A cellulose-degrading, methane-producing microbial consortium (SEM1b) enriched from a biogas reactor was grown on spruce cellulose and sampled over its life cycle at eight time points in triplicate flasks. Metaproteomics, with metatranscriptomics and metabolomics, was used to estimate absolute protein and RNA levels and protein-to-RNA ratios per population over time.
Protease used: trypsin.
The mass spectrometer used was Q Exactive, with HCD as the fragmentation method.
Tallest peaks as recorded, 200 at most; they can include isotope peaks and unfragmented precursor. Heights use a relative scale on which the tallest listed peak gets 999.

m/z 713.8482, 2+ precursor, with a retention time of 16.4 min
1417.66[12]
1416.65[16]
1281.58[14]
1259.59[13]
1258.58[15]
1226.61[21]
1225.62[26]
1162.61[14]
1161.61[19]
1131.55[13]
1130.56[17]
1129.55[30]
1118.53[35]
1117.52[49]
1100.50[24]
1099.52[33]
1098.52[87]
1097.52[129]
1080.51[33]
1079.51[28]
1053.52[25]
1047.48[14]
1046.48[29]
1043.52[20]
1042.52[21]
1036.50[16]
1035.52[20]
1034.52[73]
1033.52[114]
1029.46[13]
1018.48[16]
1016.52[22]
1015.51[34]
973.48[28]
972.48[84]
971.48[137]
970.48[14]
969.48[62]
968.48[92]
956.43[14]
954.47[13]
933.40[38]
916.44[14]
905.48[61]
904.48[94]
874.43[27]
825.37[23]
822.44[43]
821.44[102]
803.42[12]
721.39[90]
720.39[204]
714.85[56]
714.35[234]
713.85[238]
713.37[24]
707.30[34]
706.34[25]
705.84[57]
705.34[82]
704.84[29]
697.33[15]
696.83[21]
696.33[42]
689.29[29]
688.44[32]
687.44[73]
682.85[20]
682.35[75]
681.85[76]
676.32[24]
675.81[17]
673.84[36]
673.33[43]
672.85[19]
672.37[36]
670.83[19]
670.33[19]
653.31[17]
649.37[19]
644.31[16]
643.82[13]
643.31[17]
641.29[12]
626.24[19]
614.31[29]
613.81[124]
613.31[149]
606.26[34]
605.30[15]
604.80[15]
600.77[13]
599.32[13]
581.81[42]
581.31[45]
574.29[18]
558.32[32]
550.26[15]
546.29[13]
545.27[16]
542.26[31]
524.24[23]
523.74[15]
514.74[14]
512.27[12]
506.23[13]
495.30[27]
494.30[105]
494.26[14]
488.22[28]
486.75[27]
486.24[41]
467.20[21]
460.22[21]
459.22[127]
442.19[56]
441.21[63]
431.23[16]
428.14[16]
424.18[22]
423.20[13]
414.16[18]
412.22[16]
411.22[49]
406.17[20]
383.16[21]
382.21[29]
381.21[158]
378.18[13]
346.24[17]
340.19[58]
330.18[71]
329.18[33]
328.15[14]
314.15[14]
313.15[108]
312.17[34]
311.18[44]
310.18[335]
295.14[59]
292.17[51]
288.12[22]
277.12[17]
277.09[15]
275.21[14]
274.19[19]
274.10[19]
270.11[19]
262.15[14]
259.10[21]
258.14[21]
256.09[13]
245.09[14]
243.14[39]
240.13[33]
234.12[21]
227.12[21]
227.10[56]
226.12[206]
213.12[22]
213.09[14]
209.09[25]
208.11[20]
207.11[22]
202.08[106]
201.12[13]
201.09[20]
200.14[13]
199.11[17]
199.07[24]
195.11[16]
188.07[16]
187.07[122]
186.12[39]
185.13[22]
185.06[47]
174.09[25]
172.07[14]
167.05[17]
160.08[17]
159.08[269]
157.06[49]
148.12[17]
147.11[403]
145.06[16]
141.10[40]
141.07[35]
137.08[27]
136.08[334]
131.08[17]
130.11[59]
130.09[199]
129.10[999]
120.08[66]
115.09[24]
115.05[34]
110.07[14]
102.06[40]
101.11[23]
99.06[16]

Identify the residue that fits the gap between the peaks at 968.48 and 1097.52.
Gap 129.04: glutamate (E), residue mass 129.04.

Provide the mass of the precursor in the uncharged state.
1425.682 Da. Working: subtract the proton mass 1.00728 from the m/z, then multiply by 2.

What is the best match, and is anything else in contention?
SNKEM[+15.9949]TPELAYK
Estimated confidence: almost certain
Other possibilities: none

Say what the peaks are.
101.11 imm. K, 102.06 imm. E, 129.10 y1-H2O, 130.09 y1-NH3, 130.11 y1-H2O isotope, 136.08 imm. Y, 137.08 imm. Y isotope, 147.11 y1, 148.12 y1 isotope, 174.09 a2, 185.06 b2-NH3, 185.13 internal LA, 199.11 internal TP, 202.08 b2, 209.09 internal PE-H2O, 227.10 internal PE, 240.13 internal KE-H2O, 243.14 internal NK, 258.14 internal KE, 277.09 internal EM[+15.9949], 292.17 y2-H2O, 310.18 y2, 311.18 y2 isotope, 312.17 b3-H2O, 313.15 b3-NH3, 314.15 b3-NH3 isotope, 328.15 internal TPE, 330.18 b3, 340.19 internal PEL, 381.21 y3, 382.21 y3 isotope, 411.22 y7^2+, 431.23 a4, 441.21 b4-H2O, 442.19 b4-NH3, 459.22 b4, 460.22 b4 isotope, 467.20 b8^2+, 494.30 y4, 495.30 y4 isotope, 506.23 internal KEM[+15.9949]T, 514.74 b9-H2O^2+, 523.74 b9^2+, 542.26 b5-CH4SO, 550.26 b10-H2O^2+, 574.29 internal PELAY, 581.31 y10-CH4SO^2+, 581.81 y10-CH4SO^2+ isotope, 604.80 y10-NH3^2+, 605.30 y10-NH3^2+ isotope, 606.26 b5, 613.31 y10^2+, 613.81 y10^2+ isotope, 614.31 y10^2+ 2nd isotope, 643.31 b6-CH4SO, 670.33 y11^2+, 670.83 y11^2+ isotope, 681.85 parent-CH4SO^2+, 682.35 parent-CH4SO^2+ isotope, 682.85 parent-CH4SO^2+ 2nd isotope, 689.29 b6-H2O, 704.84 parent-H2O^2+, 705.34 parent-NH3^2+, 705.84 parent-NH3^2+ isotope, 706.34 parent-NH3^2+ 2nd isotope, 707.30 b6, 713.85 parent^2+, 714.35 parent^2+ isotope, 714.85 parent^2+ 2nd isotope, 720.39 y6, 721.39 y6 isotope, 803.42 y7-H2O, 821.44 y7, 822.44 y7 isotope, 904.48 y8-CH4SO, 905.48 y8-CH4SO isotope, 933.40 b8, 968.48 y8, 969.48 y8 isotope, 970.48 y8 2nd isotope, 1018.48 a9, 1029.46 b9-NH3, 1033.52 y9-CH4SO, 1034.52 y9-CH4SO isotope, 1035.52 y9-CH4SO 2nd isotope, 1046.48 b9, 1047.48 b9 isotope, 1053.52 b10-CH4SO, 1079.51 y9-H2O, 1080.51 y9-H2O isotope, 1097.52 y9, 1098.52 y9 isotope, 1099.52 y9 2nd isotope, 1117.52 b10, 1118.53 b10 isotope, 1161.61 y10-CH4SO, 1162.61 y10-CH4SO isotope, 1225.62 y10, 1226.61 y10 isotope

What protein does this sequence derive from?
Phosphoglucosamine mutase (glmM, B5Y9E8, Coprothermobacter proteolyticus), residues 14 to 25.

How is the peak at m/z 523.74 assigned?
The signal at m/z 523.74 corresponds to b9^2+, namely the first 9 residues (SNKEMTPEL), charge 2+.